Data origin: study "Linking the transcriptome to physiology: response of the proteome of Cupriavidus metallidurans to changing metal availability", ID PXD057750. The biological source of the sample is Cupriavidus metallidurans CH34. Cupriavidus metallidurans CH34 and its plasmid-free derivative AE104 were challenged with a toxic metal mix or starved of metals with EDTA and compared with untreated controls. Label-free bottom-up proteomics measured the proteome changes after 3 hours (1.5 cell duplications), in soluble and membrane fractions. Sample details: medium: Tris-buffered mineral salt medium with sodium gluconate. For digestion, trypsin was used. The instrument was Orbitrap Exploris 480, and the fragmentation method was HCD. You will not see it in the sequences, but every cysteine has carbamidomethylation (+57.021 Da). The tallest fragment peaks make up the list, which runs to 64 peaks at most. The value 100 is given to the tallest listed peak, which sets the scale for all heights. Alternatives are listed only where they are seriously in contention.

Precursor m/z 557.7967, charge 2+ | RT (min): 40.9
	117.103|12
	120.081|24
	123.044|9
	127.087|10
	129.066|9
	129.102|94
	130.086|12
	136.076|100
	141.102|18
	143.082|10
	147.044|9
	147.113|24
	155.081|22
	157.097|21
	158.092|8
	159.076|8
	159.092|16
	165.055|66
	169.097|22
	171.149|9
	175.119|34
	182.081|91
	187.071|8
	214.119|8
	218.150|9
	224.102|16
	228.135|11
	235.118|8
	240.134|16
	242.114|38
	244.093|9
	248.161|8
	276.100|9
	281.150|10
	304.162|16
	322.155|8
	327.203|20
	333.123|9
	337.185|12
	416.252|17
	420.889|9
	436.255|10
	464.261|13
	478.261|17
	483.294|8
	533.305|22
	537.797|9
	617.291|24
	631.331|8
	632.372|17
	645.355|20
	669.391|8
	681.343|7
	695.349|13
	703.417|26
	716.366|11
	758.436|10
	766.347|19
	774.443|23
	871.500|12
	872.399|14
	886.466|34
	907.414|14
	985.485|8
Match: AGDPAAVSLSAR [probable]
Modifications: none
Chemical formula: C46H79N15O17
Mass error: +0.9 ppm
Explained intensity: 14%
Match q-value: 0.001
Neutral mass: 1113.579 Da
Peak identities: 129.066 [b2] | 158.092 [y1-NH3] | 175.119 [y1] | 244.093 [b3] | 436.255 [y9²⁺] | 533.305 [y5] | 632.372 [y6] | 703.417 [y7] | 774.443 [y8] | 871.500 [y9]